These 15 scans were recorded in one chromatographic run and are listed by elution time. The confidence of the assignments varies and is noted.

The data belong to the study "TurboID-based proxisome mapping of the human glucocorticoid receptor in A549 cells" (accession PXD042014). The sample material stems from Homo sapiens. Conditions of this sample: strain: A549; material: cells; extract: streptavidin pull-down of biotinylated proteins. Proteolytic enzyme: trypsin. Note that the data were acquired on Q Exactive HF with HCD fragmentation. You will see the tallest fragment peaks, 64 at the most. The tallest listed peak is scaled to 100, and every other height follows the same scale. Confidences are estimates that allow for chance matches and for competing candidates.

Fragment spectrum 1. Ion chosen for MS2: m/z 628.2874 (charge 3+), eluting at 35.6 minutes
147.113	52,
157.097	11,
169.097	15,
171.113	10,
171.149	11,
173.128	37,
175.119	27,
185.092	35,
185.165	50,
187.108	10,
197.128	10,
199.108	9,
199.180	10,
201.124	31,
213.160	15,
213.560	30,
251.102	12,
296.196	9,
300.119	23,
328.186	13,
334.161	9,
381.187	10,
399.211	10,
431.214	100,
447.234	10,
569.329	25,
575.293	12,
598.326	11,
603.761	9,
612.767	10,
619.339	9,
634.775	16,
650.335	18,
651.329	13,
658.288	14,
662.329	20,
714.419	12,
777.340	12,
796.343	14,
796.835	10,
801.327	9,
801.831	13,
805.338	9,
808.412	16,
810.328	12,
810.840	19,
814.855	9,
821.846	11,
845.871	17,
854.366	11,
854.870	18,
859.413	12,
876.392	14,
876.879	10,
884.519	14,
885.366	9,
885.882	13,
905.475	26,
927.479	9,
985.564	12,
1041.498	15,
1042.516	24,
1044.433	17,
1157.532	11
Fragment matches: y(1)+ 147.113, a(2)+ 173.128, b(2)+ 201.124, y(9)+ 905.475, y(8)+ 808.412, y(17)-H2O++ 876.392, b(16)-H2O++ 810.328, y(4)-NH3++ 187.108, y(17)-NH3++ 876.879, b(3)-H2O+ 296.196
Best candidate: LSLEGDHSTPPSAYGSVK plus a calcium ion in place of two protons (+37.947 Da), site not determined [40%]; else none of these [60%]
Precursor neutral mass: 1881.840 Da

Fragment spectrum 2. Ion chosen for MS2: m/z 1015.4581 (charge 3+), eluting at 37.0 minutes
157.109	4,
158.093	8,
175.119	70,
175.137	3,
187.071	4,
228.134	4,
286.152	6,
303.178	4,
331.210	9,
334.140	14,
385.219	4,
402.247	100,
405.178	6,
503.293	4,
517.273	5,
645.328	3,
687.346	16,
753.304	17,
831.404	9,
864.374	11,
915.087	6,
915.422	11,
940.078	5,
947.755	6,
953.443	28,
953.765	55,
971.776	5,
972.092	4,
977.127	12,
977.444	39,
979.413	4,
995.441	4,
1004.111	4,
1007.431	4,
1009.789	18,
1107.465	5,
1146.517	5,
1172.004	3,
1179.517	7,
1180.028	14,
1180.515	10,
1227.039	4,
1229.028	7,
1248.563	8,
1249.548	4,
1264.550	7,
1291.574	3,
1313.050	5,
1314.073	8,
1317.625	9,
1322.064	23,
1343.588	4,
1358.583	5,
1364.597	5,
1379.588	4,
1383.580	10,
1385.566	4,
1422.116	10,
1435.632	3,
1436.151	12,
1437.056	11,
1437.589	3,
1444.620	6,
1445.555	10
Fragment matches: nothing assigned
Best candidate: not identified
Precursor neutral mass: 3043.352 Da

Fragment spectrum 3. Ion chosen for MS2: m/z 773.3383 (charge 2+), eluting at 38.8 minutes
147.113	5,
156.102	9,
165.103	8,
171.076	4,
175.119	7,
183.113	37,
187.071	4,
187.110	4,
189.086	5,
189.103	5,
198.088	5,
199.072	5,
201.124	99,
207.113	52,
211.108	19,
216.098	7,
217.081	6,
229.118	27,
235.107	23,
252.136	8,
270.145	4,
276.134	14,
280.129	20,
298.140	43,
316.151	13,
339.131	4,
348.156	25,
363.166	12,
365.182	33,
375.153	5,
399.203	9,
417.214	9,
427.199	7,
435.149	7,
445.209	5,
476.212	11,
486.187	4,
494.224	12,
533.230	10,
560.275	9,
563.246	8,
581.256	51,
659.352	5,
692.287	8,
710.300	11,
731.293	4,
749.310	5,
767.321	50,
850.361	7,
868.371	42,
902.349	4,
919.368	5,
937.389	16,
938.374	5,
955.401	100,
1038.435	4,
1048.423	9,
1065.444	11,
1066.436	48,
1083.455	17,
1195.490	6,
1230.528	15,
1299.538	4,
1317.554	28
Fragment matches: y(8)+ 955.401, a(2)+ 201.124, internal SF-CO 207.113, y(4)+ 581.256, y(6)+ 767.321, y(9)-NH3+ 1066.436, b(3)-H2O+ 298.140, y(7)+ 868.371, y(2)+ 365.182, y(11)+ 1317.554, b(2)+ 229.118, y(2)-NH3+ 348.156, internal SF 235.107, b(2)-H2O+ 211.108, y(9)+ 1083.455, y(8)-H2O+ 937.389, y(10)+ 1230.528, internal FQ 276.134, b(3)+ 316.151, internal SFQ 363.166, y(3)+ 494.224, y(3)-H2O+ 476.212, y(5)+ 710.300, y(9)-H2O+ 1065.444, y(9)-H2O++ 533.230, y(5)-H2O+ 692.287, y(4)-H2O+ 563.246, internal QS 216.098, y(7)-H2O+ 850.361, internal SEW[+31.9898] 435.149, internal ES 217.081, internal ES-H2O 199.072, y(8)-NH3+ 938.374, internal STGE 375.153, y(1)+ 147.113, b(4)-H2O+ 445.209, y(6)-H2O+ 749.310, internal ST 189.086, internal QS-H2O 198.088, internal GE 187.071, y(11)-H2O+ 1299.538, internal ST-H2O 171.076
Best candidate: EVSFQSTGESEW[+31.9898]K [90%]
Error: -0.7 ppm | Explained intensity: 83% | From protein: Complement component 1 Q subcomponent-binding protein, mitochondrial (C1QBP, Q07021) | Residues: 208-220 | Precursor neutral mass: 1544.662 Da

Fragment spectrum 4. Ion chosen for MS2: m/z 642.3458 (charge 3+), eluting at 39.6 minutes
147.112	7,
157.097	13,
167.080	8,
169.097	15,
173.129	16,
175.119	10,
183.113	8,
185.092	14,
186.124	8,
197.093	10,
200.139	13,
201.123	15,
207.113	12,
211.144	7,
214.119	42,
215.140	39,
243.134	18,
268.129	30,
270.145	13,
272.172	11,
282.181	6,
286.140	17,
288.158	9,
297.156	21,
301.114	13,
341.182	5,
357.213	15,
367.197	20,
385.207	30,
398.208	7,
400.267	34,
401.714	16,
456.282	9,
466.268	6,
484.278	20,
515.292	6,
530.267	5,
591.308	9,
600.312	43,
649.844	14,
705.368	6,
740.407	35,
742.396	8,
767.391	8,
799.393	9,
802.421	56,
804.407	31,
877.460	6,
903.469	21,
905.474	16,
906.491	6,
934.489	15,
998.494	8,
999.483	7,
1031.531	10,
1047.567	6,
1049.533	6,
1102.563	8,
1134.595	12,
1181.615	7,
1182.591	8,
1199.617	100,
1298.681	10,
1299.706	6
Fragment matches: y(10)+ 1199.617, y(6)+ 802.421, y(10)++ 600.312, a(2)+ 215.140, y(3)+ 400.267, internal PSTV 385.207, internal PST-H2O 268.129, y(7)+ 903.469, internal PAQ 297.156, internal PSTVV 484.278, b(2)+ 243.134, internal PST 286.140, y(6)++ 401.714, internal TV-CO 173.129, internal TV 201.123, internal PA 169.097, y(11)++ 649.844, internal PS 185.092, internal STV-H2O 270.145, internal PS-CO 157.097, y(2)+ 272.172, y(11)+ 1298.681, y(8)+ 1031.531, y(1)+ 175.119, y(10)-H2O++ 591.308, internal STV 288.158, y(9)+ 1102.563, internal TV-H2O 183.113, y(10)-NH3+ 1182.591, internal PS-H2O 167.080, y(10)-H2O+ 1181.615, y(4)+ 515.292, y(5)+ 705.368, internal DKP 341.182
Best candidate: IEPSTVVPAQTPW[+3.9949]DKPR [90%]
Error: +5.3 ppm | Explained intensity: 65% | From protein: Presequence protease, mitochondrial (PITRM1, Q5JRX3) | Residues: 291-307 | Precursor neutral mass: 1924.016 Da

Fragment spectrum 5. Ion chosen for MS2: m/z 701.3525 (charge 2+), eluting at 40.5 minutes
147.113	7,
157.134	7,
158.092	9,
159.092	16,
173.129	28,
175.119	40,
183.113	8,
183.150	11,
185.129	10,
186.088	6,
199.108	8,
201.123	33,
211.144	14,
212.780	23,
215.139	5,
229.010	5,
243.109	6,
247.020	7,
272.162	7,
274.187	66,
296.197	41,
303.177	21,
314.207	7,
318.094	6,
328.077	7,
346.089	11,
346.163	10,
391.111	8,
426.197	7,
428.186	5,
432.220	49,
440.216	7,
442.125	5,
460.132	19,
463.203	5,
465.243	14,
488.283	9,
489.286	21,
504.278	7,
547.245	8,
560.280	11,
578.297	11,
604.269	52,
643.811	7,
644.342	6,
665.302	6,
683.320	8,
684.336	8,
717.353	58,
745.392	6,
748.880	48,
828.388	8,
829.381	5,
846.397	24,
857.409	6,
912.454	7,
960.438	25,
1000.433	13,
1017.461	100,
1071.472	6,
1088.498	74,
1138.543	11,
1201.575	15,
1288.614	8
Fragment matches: y(10)+ 1017.461, y(11)+ 1088.498, y(7)+ 717.353, y(6)+ 604.269, y(4)+ 432.220, b(3)-H2O+ 296.197, y(1)+ 175.119, b(2)+ 201.123, a(2)+ 173.129, y(9)+ 960.438, y(8)+ 846.397, y(3)+ 303.177, y(12)+ 1201.575, y(10)-NH3+ 1000.433, b(12)-H2O+ 1138.543, internal LA 185.129, y(1)-NH3+ 158.092, y(5)+ 547.245, y(13)+ 1288.614, b(2)-H2O+ 183.113, y(8)-H2O+ 828.388, internal SLA 272.162, internal LA-CO 157.134, b(3)+ 314.207, internal AGN 243.109, y(11)-NH3+ 1071.472
Best candidate: LSLAGNELGDEGAR [99%]
Error: +0.6 ppm | Explained intensity: 60% | From protein: Ribonuclease inhibitor (RNH1, P13489) | Residues: 289-302 | Precursor neutral mass: 1400.690 Da | Peptide ends: one end was not made by the enzyme

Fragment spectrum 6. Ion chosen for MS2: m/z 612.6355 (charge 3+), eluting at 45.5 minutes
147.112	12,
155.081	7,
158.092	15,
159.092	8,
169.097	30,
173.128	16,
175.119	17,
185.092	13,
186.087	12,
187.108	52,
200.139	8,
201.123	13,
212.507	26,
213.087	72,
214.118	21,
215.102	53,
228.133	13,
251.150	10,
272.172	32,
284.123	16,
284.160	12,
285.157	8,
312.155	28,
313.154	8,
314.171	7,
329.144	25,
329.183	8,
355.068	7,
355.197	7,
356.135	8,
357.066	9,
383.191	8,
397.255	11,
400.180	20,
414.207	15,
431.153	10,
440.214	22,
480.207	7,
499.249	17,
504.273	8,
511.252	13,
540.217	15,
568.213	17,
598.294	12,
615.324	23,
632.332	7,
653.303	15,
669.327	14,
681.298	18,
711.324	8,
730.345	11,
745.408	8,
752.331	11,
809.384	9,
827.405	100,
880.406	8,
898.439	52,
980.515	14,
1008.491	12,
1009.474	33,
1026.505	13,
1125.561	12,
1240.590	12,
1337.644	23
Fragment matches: y(6)+ 827.405, internal PD 213.087, b(2)+ 215.102, y(7)+ 898.439, a(2)+ 187.108, y(8)-NH3+ 1009.474, internal AP 169.097, internal PDV 312.155, internal DVN 329.144, y(11)+ 1337.644, y(4)+ 615.324, internal PDVQ 440.214, internal VN 214.118, internal DVNA 400.180, internal PDW[+31.9898]HL 681.298, internal PDW[+31.9898]H 568.213, b(5)+ 499.249, internal APD 284.123, y(6)++ 414.207, internal NA-CO 158.092, y(11)++ 669.327, y(8)+ 1026.505, internal PDVQA 511.252, internal VQ 228.133, internal PD-CO 185.092, y(9)+ 1125.561, internal NA 186.087, y(1)+ 147.112, y(4)-NH3+ 598.294, y(8)-H2O+ 1008.491, y(10)+ 1240.590, y(3)+ 397.255, y(5)+ 730.345, internal HL 251.150, internal PDW[+31.9898] 431.153, y(6)-H2O+ 809.384, imm(W) 159.092, internal APDV 383.191, internal VQ-CO 200.139, internal W[+31.9898]H 356.135, b(7)+ 711.324, internal VNA 285.157, b(3)+ 314.171
Best candidate: VDVNAPDVQAPDW[+31.9898]HLK [90%]
Error: -0.2 ppm | Explained intensity: 78% | From protein: Neuroblast differentiation-associated protein AHNAK (AHNAK, Q09666) | Residues: 2494-2509 | Precursor neutral mass: 1834.885 Da

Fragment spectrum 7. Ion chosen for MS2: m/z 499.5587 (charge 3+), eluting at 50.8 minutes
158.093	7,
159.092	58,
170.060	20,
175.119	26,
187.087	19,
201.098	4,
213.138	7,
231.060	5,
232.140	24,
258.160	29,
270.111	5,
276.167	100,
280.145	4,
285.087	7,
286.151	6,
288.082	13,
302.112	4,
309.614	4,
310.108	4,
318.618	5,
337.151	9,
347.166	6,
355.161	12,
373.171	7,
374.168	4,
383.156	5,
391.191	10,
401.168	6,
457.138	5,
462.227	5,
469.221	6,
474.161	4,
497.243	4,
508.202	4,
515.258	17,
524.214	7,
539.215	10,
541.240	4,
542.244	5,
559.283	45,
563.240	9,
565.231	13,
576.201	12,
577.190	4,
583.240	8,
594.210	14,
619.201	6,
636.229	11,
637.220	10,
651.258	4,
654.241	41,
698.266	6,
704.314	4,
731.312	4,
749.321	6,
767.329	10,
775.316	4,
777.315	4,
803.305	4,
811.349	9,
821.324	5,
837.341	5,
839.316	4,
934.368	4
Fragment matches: y(2)+ 276.167, imm(W) 159.092, y(5)+ 559.283, a(2)+ 258.160, y(1)+ 175.119, internal DDG 288.082, y(3)+ 391.191, y(7)+ 811.349, y(1)-NH3+ 158.093, internal DDGI 401.168, b(2)+ 286.151, y(6)+ 698.266, y(4)+ 462.227, internal DD 231.060, internal WD 302.112, internal WDDG 474.161, y(3)-NH3+ 374.168, y(5)++ 280.145
Best candidate: VWDDGIIDPADTR with an aluminium ion in place of three protons (+23.958 Da) (unlocalised) [90%]
From protein: Methylcrotonoyl-CoA carboxylase beta chain, mitochondrial (MCCC2, Q9HCC0) | Residues: 526-538 | Precursor neutral mass: 1495.654 Da

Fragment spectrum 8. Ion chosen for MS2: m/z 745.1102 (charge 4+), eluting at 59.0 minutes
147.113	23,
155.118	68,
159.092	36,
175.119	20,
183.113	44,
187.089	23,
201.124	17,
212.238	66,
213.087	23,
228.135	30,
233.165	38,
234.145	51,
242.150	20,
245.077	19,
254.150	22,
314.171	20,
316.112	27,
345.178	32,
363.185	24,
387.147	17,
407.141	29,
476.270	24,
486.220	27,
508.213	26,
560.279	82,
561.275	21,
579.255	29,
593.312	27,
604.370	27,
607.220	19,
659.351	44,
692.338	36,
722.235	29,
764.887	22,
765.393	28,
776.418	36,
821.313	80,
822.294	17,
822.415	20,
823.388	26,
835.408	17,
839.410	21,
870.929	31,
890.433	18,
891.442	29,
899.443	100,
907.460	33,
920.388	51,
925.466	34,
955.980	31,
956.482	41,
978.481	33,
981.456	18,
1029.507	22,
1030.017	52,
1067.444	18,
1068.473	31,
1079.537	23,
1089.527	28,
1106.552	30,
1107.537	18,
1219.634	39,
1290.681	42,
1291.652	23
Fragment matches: y(17)++ 899.443, b(7)+ 821.313, y(19)++ isotope 1030.017, y(2)+ 234.145, b(8)+ 920.388, y(12)+ 1290.681, y(18)++ isotope 956.482, y(11)+ 1219.634, y(7)+ 776.418, y(9)+ 978.481, y(8)+ 907.460, y(3)-H2O+ 345.178, y(16)++ 870.929, y(18)++ 955.980, y(10)+ 1106.552, b(3)+ 407.141, b(6)+ 722.235, y(14)++ isotope 765.393, y(10)-NH3+ 1089.527, internal AED 316.112, y(5)+ 604.370, y(4)+ 476.270, y(3)+ 363.185, internal PD 213.087, y(1)+ 147.113, y(19)++ 1029.507, y(14)++ 764.887, y(15)++ 822.415, internal DVV 314.171, internal IQ 242.150, b(5)+ 607.220, internal ED 245.077, b(9)+ 1067.444, y(8)-NH3+ 890.433, internal AAED 387.147
Best candidate: C[+119.0041]LAAEDVVFIGPDTHAIQAMGDKIESK [85%]; else none of these [15%]
Error: +2.9 ppm | Explained intensity: 55% | From protein: Propionyl-CoA carboxylase alpha chain, mitochondrial (PCCA, P05165) | Residues: 155-181 | Precursor neutral mass: 2976.412 Da

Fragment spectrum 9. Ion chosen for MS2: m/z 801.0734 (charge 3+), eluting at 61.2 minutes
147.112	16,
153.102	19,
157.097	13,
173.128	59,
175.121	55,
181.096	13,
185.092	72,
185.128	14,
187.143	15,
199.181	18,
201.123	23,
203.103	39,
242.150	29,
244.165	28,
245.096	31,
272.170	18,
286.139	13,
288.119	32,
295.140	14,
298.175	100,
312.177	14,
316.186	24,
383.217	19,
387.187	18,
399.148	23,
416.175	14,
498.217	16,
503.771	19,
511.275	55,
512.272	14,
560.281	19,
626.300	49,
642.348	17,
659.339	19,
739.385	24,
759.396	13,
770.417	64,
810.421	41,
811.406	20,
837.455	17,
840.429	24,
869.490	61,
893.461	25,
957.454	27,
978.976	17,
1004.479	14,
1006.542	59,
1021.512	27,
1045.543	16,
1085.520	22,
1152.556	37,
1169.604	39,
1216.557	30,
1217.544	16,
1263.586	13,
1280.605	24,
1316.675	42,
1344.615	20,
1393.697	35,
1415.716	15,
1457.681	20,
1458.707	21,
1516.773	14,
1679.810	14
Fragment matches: b(3)-H2O+ 298.175, b(2)-H2O+ 185.092, y(1)+ 175.121, y(4)+ 511.275, y(5)+ 626.300, y(7)+ 810.421, b(2)+ 203.103, y(10)-CH4SO+ 1152.556, y(12)-CH4SO+ 1393.697, internal TDA 288.119, y(10)+ 1216.557, y(9)-CH4SO+ 1021.512, y(8)+ 957.454, y(8)-CH4SO+ 893.461, y(6)+ 739.385, b(3)+ 316.186, y(9)+ 1085.520, y(12)+ 1457.681, y(11)+ 1344.615, y(3)+ 383.217, internal TDAV 387.187, internal QTDA 416.175, y(2)+ 312.177, internal DAV 286.139
Best candidate: TTLLQTDAVLQMQM[+15.9949]AIDQAHR selected as M+1 [98%]
Explained intensity: 46% | From protein: Probable E3 ubiquitin-protein ligase HERC4 (HERC4, Q5GLZ8) | Residues: 671-691 | Precursor neutral mass: 2400.198 Da (M+1 peak)

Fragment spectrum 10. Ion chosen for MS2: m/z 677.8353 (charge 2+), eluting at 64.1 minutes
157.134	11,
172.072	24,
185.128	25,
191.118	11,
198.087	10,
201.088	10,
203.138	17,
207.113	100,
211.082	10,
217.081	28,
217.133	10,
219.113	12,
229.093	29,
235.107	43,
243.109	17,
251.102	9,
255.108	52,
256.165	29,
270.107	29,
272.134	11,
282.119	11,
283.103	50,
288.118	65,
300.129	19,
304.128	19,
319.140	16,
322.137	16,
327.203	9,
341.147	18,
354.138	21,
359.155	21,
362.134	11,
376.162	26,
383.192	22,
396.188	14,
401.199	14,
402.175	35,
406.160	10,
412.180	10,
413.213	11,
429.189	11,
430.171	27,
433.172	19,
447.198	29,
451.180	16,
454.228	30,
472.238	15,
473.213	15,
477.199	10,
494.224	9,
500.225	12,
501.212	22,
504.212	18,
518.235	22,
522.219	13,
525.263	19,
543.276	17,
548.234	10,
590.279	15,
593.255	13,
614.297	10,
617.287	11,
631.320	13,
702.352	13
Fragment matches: a(2)+ 207.113, internal SEA 288.118, b(2)+ 235.107, internal SEA-H2O 270.107, internal ALA 256.165, internal GNG 229.093, internal FGNG 376.162, y(2)-H2O+ 185.128, b(3)-H2O+ 304.128, b(4)-H2O+ 433.172, internal GNGA 300.129, b(5)-H2O+ 504.212, y(2)+ 203.138, internal NGA 243.109, internal FGN 319.140, b(3)+ 322.137, b(4)+ 451.180, internal SEAL 401.199, b(5)+ 522.219, b(6)-H2O+ 617.287, a(5)+ 494.224, internal ALAA 327.203
Best candidate: AYSEALAAFGNGAL [80%]; else none of these [20%]
Precursor neutral mass: 1353.656 Da

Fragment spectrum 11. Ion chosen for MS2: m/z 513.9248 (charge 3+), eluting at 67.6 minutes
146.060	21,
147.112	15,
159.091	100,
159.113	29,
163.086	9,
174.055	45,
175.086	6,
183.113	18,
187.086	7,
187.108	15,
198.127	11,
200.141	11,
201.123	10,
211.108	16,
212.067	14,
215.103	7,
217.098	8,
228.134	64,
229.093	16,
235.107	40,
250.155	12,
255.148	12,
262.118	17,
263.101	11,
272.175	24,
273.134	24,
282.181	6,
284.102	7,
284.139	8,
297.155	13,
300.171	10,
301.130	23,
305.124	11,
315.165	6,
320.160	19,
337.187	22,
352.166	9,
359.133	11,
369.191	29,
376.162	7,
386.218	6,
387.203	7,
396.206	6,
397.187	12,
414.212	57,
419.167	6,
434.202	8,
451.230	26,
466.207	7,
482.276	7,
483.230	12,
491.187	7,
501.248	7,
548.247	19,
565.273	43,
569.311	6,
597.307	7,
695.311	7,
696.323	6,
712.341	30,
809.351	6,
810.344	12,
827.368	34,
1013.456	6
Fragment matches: imm(W) 159.091, b(2)+ 228.134, b(3)+ 414.212, y(4)+ 565.273, internal DF-CO 235.107, y(6)+ 827.368, y(5)+ 712.341, internal SV-CO 159.113, internal WLS-H2O 369.191, y(3)+ 451.230, internal WL-CO 272.175, internal NW-CO 273.134, internal NW 301.130, y(2)+ 337.187, y(2)-NH3+ 320.160, y(4)-NH3+ 548.247, internal LS-H2O 183.113, internal FN 262.118, internal NN 229.093, b(2)-NH3+ 211.108, y(1)+ 147.112, internal SV 187.108, y(6)-NH3+ 810.344, b(3)-NH3+ 397.187, internal DF 263.101, a(2)+ 200.141, internal NW[+3.9949] 305.124, internal WL 300.171, internal LS 201.123, y(3)-NH3+ 434.202, internal VD 215.103, internal NWLS 501.248, internal FNN 376.162, internal DFNN 491.187, y(5)-NH3+ 695.311, internal WLS 387.203, b(5)-NH3+ 597.307, a(3)+ 386.218, internal NNW[+3.9949] 419.167, y(6)-H2O+ 809.351, b(3)-H2O+ 396.206
Best candidate: LNWLSVDFNNW[+3.9949]K [90%]
Error: +0.5 ppm | Explained intensity: 77% | From protein: Prostaglandin E synthase 3 (PTGES3, Q15185) | Residues: 96-107 | Precursor neutral mass: 1538.753 Da

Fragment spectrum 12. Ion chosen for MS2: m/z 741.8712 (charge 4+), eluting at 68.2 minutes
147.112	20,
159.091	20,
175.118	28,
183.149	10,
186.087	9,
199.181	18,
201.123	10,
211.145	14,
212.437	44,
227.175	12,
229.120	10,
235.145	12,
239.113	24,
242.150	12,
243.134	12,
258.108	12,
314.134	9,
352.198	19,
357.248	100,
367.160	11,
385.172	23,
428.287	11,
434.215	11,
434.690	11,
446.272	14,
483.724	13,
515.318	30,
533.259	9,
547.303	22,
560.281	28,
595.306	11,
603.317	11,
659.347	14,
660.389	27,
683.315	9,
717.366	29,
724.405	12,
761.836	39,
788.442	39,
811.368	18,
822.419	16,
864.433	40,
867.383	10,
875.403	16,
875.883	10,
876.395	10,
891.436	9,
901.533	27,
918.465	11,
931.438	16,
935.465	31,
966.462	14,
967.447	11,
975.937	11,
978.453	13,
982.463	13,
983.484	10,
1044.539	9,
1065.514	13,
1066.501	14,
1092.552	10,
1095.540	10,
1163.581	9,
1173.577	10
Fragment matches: b(14)++ 761.836, y(6)+ 788.442, y(1)+ 175.118, y(7)+ 901.533, y(5)+ 660.389, b(2)+ 239.113, y(4)+ 547.303, b(3)+ 352.198, b(15)++ 811.368, y(16)-NH3++ 966.462, b(18)++ 975.937, y(3)+ 434.215, b(16)++ 875.883, b(16)-NH3++ 867.383, b(11)+ 1163.581
Best candidate: THLLSAAQGHM[+15.9949]DEDVQ[+0.9840]EALLQIIQMR [70%]; else THLLSAAQGHM[+15.9949]DEDVQEALLQIIQMR selected as M+1 [25%]
Deamidation and a 13C precursor both add about 1 Da.
From protein: Uveal autoantigen with coiled-coil domains and ankyrin repeats (UACA, Q9BZF9) | Residues: 1386-1411 | Precursor neutral mass: 2963.456 Da

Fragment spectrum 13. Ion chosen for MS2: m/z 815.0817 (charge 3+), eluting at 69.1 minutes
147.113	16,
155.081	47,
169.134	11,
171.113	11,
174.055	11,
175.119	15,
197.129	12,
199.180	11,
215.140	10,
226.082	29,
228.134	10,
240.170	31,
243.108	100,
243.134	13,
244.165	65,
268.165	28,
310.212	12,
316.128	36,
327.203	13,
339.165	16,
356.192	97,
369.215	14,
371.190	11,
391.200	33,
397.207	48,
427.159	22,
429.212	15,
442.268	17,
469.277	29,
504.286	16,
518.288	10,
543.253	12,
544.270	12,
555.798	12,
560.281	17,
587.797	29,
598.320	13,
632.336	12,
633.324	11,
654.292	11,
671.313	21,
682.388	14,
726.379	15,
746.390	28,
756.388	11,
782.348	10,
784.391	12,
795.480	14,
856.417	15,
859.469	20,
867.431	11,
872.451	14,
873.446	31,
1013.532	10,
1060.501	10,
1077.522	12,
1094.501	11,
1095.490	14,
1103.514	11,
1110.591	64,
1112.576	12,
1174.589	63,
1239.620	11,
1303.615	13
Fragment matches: b(2)+ 243.108, b(3)+ 356.192, y(2)+ 244.165, y(9)-CH4SO+ 1110.591, y(9)+ 1174.589, internal PGIE 397.207, internal PG 155.081, internal PW[+31.9898] 316.128, y(3)+ 391.200, b(7)+ 873.446, y(9)++ 587.797, b(4)+ 469.277, b(2)-NH3+ 226.082, internal PGI 268.165, y(6)+ 746.390, internal PW[+31.9898]LNQ 671.313, y(7)+ 859.469, y(1)+ 147.113, b(3)-NH3+ 339.165, y(4)+ 504.286, b(7)-NH3+ 856.417, b(6)+ 726.379, internal PW[+31.9898]L 429.212, y(6)-CH4SO+ 682.388, b(5)+ 598.320, y(3)-CH4SO+ 327.203, internal IE 243.134, y(5)+ 632.336, y(9)-CH4SO++ 555.798, internal PW[+31.9898]LN 543.253, internal IEQ 371.190, internal GI 171.113, y(8)-NH3+ 1060.501, internal IE-CO 215.140, internal LN 228.134
Best candidate: NQLIEQFPGIEPW[+31.9898]LNQIM[+15.9949]PK [90%]
Error: -0.8 ppm | Explained intensity: 72% | From protein: Malignant T-cell-amplified sequence 1 (MCTS1, Q9ULC4) | Residues: 27-46 | Precursor neutral mass: 2442.223 Da

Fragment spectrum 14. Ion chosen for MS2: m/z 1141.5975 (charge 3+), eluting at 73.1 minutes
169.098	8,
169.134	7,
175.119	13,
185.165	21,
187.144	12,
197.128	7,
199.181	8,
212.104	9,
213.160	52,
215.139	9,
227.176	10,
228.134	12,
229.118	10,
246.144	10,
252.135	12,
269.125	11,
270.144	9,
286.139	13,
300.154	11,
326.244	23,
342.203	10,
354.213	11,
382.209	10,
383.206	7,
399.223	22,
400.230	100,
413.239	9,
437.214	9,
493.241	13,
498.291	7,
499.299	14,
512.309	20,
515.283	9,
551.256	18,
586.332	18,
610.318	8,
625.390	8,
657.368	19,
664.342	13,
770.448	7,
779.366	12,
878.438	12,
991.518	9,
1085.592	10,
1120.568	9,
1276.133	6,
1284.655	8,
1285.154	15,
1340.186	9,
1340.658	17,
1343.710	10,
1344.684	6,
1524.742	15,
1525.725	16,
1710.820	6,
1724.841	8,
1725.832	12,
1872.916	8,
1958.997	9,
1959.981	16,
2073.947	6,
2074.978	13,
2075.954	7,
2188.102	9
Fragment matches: y(4)+ 400.230, b(2)+ 213.160, b(3)+ 326.244, internal IDAV 399.223, a(2)+ 185.165, y(7)+ 657.368, y(6)+ 586.332, y(5)+ 499.299, y(1)+ 175.119, internal DAV 286.139, internal IDA 300.154, internal PGN 269.125, internal VQPG 382.209, internal IID 342.203, internal IIDA 413.239, b(6)+ 625.390, internal PGNILD 610.318, y(4)-NH3+ 383.206, y(8)+ 770.448, y(17)-NH3+ 1710.820
Best candidate: VLIIDAVQPGNILDSFTVCN[+0.9840]SHVLCIASVPGAR [50%]; else VLIIDAVQPGN[+0.9840]ILDSFTVCNSHVLCIASVPGAR [20%]; else VLIIDAVQ[+0.9840]PGNILDSFTVCNSHVLCIASVPGAR [10%]; else none of these [20%]
The peaks do not settle the modification site.
Precursor neutral mass: 3421.771 Da

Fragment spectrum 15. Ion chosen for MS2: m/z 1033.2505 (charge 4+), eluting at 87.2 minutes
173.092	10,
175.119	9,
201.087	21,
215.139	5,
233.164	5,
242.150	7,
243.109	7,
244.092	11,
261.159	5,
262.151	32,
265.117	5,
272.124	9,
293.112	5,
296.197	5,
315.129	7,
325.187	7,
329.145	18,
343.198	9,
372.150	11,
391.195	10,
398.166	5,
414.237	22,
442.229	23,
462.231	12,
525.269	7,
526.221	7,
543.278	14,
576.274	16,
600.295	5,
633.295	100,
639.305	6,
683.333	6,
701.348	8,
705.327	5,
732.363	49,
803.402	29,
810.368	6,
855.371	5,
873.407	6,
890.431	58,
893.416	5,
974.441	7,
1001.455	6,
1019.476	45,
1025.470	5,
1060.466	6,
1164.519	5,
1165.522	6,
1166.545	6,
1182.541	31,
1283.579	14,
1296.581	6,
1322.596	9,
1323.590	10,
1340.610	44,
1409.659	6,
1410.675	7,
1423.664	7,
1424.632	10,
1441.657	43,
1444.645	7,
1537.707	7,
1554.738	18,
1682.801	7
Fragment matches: b(8)+ 890.431, b(6)+ 732.363, y(20)++ 1182.541, b(7)+ 803.402, b(32)++ 1682.801, b(8)-NH3+ 873.407
Best candidate: RVMECLASGILLPGGPGLHDPCERDPTDALSYM[+15.9949]TIQQK selected as M+2 [35%]; else RVMECLASGILLPGGPGLHDPCERDPTDALSYM[+15.9949]TIQQ[+0.9840]K selected as M+1 [5%]; else none of these [60%]
Deamidation and a 13C precursor both add about 1 Da.
Precursor neutral mass: 4128.973 Da (M+2 peak)